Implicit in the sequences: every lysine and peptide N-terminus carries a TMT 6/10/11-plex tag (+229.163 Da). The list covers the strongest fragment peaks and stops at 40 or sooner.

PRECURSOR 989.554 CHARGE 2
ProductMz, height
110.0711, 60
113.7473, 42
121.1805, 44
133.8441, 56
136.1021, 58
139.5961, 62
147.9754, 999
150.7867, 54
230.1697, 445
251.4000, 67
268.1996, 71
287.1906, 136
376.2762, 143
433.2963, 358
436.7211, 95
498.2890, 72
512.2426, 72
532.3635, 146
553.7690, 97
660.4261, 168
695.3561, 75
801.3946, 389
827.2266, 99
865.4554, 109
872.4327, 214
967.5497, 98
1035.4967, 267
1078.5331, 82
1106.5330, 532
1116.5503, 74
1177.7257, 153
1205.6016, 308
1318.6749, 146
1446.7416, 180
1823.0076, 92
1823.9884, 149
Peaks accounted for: cleaved tag = 230.1697 | b_1 = 287.1906 | y_1 = 376.2762 | y_2 = 433.2963 | b_4 = 498.2890 | y_3 = 532.3635 | y_4 = 660.4261 | b_7 = 801.3946 | b_8 = 872.4327 | b_9 = 1035.4967 | a_10 = 1078.5331 | b_10 = 1106.5330 | y_9 = 1177.7257 | b_11 = 1205.6016 | b_12 = 1318.6749 | b_13 = 1446.7416
Candidate sequences:
  GPGGTSDAYAVIQVGK (prob. 0.99)
Intensity explained: 60%; Backbone bonds with an ion: 11 of 15; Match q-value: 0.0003; Measured neutral mass: 1977.093 Da; Order not shown by the fragments: P2-G4, T5-D7

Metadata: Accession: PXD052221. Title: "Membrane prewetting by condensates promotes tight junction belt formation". Species: Canis lupus familiaris. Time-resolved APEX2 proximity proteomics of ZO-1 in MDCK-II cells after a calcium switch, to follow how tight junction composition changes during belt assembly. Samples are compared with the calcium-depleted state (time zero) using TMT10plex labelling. The sample: strain: MDCK-II. Protease for the digest: trypsin. Recorded on Orbitrap Fusion Lumos.